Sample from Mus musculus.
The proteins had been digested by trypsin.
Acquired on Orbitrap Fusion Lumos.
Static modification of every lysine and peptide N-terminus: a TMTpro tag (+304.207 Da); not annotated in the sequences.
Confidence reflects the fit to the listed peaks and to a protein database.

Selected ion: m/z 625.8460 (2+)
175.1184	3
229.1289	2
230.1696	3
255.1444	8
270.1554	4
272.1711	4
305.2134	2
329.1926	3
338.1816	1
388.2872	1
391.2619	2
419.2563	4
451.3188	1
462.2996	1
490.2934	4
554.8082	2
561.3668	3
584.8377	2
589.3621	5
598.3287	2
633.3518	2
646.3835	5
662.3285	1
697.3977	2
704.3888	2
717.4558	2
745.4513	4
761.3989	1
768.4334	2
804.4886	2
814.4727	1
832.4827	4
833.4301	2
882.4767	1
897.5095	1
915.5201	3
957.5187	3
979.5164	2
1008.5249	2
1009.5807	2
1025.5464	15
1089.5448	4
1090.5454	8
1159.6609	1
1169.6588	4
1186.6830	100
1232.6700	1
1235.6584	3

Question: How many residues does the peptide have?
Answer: Length: 9 residues.

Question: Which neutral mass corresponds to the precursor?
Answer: 1249.677 Da, obtained as 2 × (m/z − 1.00728).

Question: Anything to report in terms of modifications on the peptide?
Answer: Yes. Modification(s): oxidation on M7.

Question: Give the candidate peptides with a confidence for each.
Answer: NAVGVSM[Oxidation]PR
ID confidence: secure, 99%

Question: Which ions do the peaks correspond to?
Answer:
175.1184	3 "y(1)"
229.1289	2 "unassigned"
230.1696	3 "unassigned"
255.1444	8 "y(2)-NH3"
270.1554	4 "unassigned"
272.1711	4 "y(2)"
305.2134	2 "whole tag"
329.1926	3 "unassigned"
338.1816	1 "unassigned"
388.2872	1 "unassigned"
391.2619	2 "a(1)"
419.2563	4 "b(1)"
451.3188	1 "unassigned"
462.2996	1 "a(2)"
490.2934	4 "b(2)"
554.8082	2 "unassigned"
561.3668	3 "a(3)"
584.8377	2 "unassigned"
589.3621	5 "b(3)"
598.3287	2 "y(6)-CH4SO"
633.3518	2 "unassigned"
646.3835	5 "b(4)"
662.3285	1 "y(6)"
697.3977	2 "y(7)-CH4SO"
704.3888	2 "unassigned"
717.4558	2 "a(5)"
745.4513	4 "b(5)"
761.3989	1 "y(7)"
768.4334	2 "y(8)-CH4SO"
804.4886	2 "a(6)"
814.4727	1 "b(6)-H2O"
832.4827	4 "b(6)"
833.4301	2 "unassigned"
882.4767	1 "unassigned"
897.5095	1 "unassigned"
915.5201	3 "b(7)-CH4SO"
957.5187	3 "unassigned"
979.5164	2 "b(7)"
1008.5249	2 "unassigned"
1009.5807	2 "unassigned"
1025.5464	15 "unassigned"
1089.5448	4 "unassigned"
1090.5454	8 "unassigned"
1159.6609	1 "unassigned"
1169.6588	4 "unassigned"
1186.6830	100 "unassigned"
1232.6700	1 "unassigned"
1235.6584	3 "unassigned"

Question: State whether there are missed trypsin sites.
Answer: Count: 0.

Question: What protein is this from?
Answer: Titin (Ttn, A2ASS6), residues 20666 to 20674.